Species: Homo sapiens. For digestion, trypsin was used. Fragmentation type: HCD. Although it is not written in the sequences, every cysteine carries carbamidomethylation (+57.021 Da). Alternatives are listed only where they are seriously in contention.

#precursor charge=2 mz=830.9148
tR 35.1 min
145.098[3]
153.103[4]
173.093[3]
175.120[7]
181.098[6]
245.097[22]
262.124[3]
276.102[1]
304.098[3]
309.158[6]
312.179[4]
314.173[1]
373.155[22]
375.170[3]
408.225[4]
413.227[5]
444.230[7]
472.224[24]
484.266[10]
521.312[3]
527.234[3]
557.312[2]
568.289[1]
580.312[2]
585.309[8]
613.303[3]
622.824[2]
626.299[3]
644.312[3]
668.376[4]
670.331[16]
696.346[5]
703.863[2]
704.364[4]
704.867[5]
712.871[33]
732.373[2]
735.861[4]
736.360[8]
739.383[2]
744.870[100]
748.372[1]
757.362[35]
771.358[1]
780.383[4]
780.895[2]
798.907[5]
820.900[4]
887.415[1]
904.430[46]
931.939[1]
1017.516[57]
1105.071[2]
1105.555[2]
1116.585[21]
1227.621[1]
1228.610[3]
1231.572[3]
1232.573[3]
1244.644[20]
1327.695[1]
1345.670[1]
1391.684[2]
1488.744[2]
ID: TAPM(+15.99)QVLFSGEATHR, probability 99%
Chemical formula: C71H113N21O23S
Precursor error: +6.7 ppm
Intensity explained: 86%
Protein's organism: Homo sapiens
Residues whose order the peaks leave open: none
Peak annotations: 744.870 y13++; 1017.516 y9; 904.430 y8; 757.362 y7; 712.871 y13-CH4SO++; 472.224 internal PM(+15.99)QV; 245.097 internal PM(+15.99); 373.155 internal PM(+15.99)Q; 1116.585 y10; 1244.644 y11; 670.331 y6; 484.266 y4; 736.360 y13-NH3++; 585.309 internal PM(+15.99)QVL; 175.120 y1; 413.227 y3; 696.346 y12++; 312.179 y2; 735.861 y13-H2O++; 780.383 y14++; 626.299 b6-H2O; 375.170 internal M(+15.99)QV; 644.312 b6; 1232.573 b12-NH3 iso1; 145.098 a2; 527.234 b5-H2O; 613.303 y5; 173.093 b2; 1231.572 b12-NH3; 1488.744 y13; 1391.684 y12; 622.824 y11++; 732.373 internal PM(+15.99)QVLF; 739.383 b7-H2O; 580.312 b6-CH4SO; 1227.621 y11-NH3; 276.102 internal M(+15.99)Q